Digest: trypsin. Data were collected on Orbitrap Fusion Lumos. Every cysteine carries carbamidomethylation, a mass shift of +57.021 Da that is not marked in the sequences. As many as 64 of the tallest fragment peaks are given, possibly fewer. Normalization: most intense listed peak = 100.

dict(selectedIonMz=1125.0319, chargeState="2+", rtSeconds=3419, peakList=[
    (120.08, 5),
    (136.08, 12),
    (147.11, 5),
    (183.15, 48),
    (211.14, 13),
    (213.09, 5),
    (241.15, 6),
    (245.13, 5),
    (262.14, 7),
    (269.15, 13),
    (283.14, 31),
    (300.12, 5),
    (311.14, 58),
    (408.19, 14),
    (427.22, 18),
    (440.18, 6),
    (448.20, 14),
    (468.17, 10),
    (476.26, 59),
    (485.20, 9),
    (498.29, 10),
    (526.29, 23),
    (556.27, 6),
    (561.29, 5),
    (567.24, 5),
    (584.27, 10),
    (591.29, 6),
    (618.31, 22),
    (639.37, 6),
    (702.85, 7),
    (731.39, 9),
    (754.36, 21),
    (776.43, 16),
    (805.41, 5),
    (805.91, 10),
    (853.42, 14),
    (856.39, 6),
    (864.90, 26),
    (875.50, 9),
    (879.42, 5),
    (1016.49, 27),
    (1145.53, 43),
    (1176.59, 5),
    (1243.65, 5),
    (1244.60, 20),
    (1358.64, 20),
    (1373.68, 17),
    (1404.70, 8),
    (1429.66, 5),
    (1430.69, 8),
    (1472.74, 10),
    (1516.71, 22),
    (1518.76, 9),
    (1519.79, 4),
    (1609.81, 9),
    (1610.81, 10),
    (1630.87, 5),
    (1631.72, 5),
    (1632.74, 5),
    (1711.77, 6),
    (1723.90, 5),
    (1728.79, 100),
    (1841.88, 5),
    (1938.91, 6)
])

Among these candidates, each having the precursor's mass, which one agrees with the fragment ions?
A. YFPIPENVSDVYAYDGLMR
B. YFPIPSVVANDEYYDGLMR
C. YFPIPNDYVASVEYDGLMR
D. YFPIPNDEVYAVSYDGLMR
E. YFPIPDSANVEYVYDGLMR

E (YFPIPDSANVEYVYDGLMR). Matching b and y ions: 10 for A, 10 for B, 10 for C, 10 for D and 15 for E.

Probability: 99%
Annotated peaks: 1728.79 y15; 476.26 y4; 311.14 b2; 183.15 int. PI-CO; 1145.53 y9; 283.14 a2; 1016.49 y8; 864.90 y15^2+; 1516.71 y13; 754.36 y6; 1244.60 y10; 1358.64 y11; 853.42 y7; 408.19 b3; 211.14 int. PI; 136.08 immonium Y; 584.27 int. PDSANV; 485.20 int. PDSAN; 1711.77 y15-NH3; 591.29 y5; 856.39 y15-NH3^2+; 213.09 int. PD; 300.12 int. PDS; 245.13 int. FP; 1841.88 y16; 1429.66 y12; 120.08 immonium F